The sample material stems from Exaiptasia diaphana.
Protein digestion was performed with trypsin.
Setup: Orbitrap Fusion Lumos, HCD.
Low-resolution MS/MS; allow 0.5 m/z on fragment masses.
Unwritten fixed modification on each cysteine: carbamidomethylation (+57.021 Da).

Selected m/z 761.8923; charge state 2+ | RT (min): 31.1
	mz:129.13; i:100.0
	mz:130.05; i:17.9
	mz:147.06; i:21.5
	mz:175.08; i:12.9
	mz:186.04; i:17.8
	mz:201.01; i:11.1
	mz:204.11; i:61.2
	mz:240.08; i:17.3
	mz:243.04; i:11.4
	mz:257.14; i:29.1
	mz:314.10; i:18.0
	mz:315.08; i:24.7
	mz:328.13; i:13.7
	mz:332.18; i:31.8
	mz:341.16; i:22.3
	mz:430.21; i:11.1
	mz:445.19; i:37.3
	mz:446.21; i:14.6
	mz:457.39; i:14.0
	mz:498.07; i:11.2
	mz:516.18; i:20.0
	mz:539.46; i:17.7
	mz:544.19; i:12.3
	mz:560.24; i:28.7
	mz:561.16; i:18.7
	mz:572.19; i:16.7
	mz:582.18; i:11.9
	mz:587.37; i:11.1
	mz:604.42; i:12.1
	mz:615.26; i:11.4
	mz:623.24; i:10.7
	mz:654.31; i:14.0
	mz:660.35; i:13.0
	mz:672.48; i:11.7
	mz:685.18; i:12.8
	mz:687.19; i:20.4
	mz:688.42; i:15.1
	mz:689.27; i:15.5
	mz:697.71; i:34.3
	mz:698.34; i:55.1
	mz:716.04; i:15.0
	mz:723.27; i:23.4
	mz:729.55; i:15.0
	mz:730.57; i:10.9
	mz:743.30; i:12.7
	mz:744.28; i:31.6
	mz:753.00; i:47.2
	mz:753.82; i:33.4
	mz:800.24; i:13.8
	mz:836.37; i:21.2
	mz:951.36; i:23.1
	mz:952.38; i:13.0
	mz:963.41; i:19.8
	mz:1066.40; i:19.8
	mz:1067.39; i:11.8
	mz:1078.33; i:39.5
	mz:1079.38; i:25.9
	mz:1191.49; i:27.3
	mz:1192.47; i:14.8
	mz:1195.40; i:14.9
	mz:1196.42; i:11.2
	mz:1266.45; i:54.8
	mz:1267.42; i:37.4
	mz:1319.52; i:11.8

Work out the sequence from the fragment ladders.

Taking the precursor at m/z 761.8923 with its charge of 2+, we get a neutral mass of 1521.770 Da.

y series | from C-terminus | start H2O + H+ (19.018):
y1 147.06: +128.04 = K/Q
y2 204.11: +57.05 = G
y3 332.18: +128.07 = K/Q
y4 445.19: +113.01 = L/I
y5 560.24: +115.05 = D
y6 723.27: +163.03 = Y
y7 836.37: +113.10 = L/I
y8 951.36: +114.99 = D
y9 1066.40: +115.04 = D
y10 1195.40: +129.00 = E
y11 1266.45: +71.05 = A
Remainder from the last y ion to MH+: 256.33 = a gap consistent with K/Q + K/Q

b series read N-terminus first; origin at a proton (1.007):
b2 257.14: +256.13 = a gap consistent with K/Q + K/Q
b3 328.13: +70.99 = A
b5 572.19: +244.06 = possibly D + E, or F + P, or L/I + M, or M(+15.99) + P
b6 687.19: +115.00 = D
b7 800.24: +113.05 = L/I
b8 963.41: +163.17 = Y
b9 1078.33: +114.92 = D
b10 1191.49: +113.16 = L/I
b11 1319.52: +128.03 = K/Q
Spacing between the final b ion and MH+ minus water: 185.25 = possibly A + N, or G + K/Q

Combined: [256.13]AEDDLYDL(K/Q)G(K/Q). These steps give only the mass of each gap. Read L as L or I.

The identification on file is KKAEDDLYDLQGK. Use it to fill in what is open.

256.13 = KK (calculated 256.190)
Total: 1521.767 Da calculated, 1521.770 Da from the precursor.

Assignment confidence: 99%
Explained peaks: y1 147.06; y2-18 186.04; y2 204.11; b2-17 240.08; b2 257.14; y3-18 314.10; y3-17 315.08; b3 328.13; y3 332.18; y4 445.19; y4 isotope 446.21; a5 544.19; y5 560.24; b5 572.19; b11^2 660.35; b6 687.19; y12^2 697.71; y6 723.27; precursor-18^2 753.00; b7 800.24; y7 836.37; y8 951.36; y8 isotope 952.38; b8 963.41; y9 1066.40; y9 isotope 1067.39; b9 1078.33; b9 isotope 1079.38; b10 1191.49; b10 isotope 1192.47; y10 1195.40; y10 isotope 1196.42; y11 1266.45; y11 isotope 1267.42; b11 1319.52